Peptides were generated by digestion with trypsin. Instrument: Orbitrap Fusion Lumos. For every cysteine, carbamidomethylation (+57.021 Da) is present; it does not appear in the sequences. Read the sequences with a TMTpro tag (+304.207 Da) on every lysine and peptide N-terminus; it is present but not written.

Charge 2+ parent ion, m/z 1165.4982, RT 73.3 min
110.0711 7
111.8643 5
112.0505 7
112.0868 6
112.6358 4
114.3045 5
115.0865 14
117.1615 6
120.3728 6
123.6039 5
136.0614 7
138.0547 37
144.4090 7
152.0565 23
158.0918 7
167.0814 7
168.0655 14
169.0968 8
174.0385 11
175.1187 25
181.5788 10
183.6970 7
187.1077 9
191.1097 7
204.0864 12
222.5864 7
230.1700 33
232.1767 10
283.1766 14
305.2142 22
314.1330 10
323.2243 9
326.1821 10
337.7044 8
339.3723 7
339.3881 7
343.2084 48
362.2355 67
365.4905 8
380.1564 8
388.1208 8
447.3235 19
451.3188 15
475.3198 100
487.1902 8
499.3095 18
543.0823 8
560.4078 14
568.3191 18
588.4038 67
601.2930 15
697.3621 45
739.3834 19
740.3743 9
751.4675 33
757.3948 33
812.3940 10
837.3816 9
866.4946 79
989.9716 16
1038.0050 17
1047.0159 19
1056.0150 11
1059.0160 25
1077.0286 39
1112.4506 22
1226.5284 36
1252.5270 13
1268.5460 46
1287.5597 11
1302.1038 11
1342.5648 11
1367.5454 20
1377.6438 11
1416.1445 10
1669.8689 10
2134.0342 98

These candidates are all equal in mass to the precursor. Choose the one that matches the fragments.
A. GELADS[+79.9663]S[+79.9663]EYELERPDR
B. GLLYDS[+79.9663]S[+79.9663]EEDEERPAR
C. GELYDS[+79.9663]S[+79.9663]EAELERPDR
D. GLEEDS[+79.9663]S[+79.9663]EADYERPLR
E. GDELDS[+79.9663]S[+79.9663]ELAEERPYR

Candidate B. The number of matched b and y ions is 2 for A, 9 for B, 2 for C, 3 for D and 2 for E.

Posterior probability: 99%
Identified fragments: imm. R-NH3 112.0868; y1-NH3+ 158.0918; y1+ 175.1187; intact tag 305.2142; y3-NH3+ 326.1821; y3+ 343.2084; b1+ 362.2355; a2+ 447.3235; b2+ 475.3198; y4+ 499.3095; a3+ 560.4078; b3+ 588.4038; y6-H2O+ 739.3834; y6-NH3+ 740.3743; b4+ 751.4675; y6+ 757.3948; b5+ 866.4946